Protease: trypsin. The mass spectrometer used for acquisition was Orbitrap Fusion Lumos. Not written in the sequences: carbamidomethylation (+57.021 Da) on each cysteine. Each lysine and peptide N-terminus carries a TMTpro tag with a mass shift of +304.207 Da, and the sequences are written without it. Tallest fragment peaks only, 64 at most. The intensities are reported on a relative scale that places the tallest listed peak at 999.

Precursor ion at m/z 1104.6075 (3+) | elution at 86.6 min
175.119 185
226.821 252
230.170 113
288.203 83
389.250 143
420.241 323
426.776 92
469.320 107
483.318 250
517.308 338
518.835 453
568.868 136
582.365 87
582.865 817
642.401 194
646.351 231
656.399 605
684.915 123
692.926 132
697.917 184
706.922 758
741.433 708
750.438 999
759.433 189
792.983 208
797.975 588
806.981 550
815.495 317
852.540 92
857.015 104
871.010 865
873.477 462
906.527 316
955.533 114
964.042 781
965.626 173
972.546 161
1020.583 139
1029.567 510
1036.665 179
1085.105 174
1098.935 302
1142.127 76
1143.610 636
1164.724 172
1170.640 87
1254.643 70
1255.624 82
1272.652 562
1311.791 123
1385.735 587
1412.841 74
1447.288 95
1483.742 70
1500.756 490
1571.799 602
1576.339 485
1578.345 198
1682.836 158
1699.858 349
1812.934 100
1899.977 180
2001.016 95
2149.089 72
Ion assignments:
ion	m/z
y1 +R	175.119
y2 +I	288.203
y3 +T	389.250
y4 +Q	517.308
y5 +E	646.351
y6 +L	759.433
y7 +N	873.477
y8 +V	972.546
y9 +G	1029.567
y10 +N	1143.610
y11 +E	1272.652
y12 +L	1385.735
y13 +D	1500.756
y14 +A	1571.799
y15 +Q	1699.858
y16 +L	1812.934
y17 +S	1899.977
y18 +T	2001.016
b1 +D	420.241
b2 +K	852.540
b2^2	426.776
b3 +L	965.626
b3^2	483.318
b4 +A	1036.665
b4^2	518.835
b5 +Q	1164.724
b5^2	582.865
b6 +F	1311.791
b6^2	656.399
b7 +T	1412.841
b7^2	706.922
b8^2 +S	750.438
b9^2 +L	806.981
b10^2 +Q	871.010
b11^2 +A	906.527
b12^2 +D	964.042
b13^2 +L	1020.583
b14^2 +E	1085.105
b15^2 +N	1142.127
b16^2 +G	1170.640
y11-H2O	1254.643
y11-NH3	1255.624
y13-NH3	1483.742
y15-NH3	1682.836
b7-H2O^2	697.917
b9-H2O^2	797.975
p-NH3^3	1098.935
Likeliest peptide: DKLAQFTSLQADLENGVNLEQTIR [99%]
PTMs: only the fixed ones | Elemental formula: C132[13C]14H241N35[15N]4O47 | Calculated mass: 3310.8018 Da | Share of listed intensity explained: 82% | Bonds covered: 23 of 23 | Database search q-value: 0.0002 | Precursor neutral mass: 3310.801 Da | Order taken from the database: none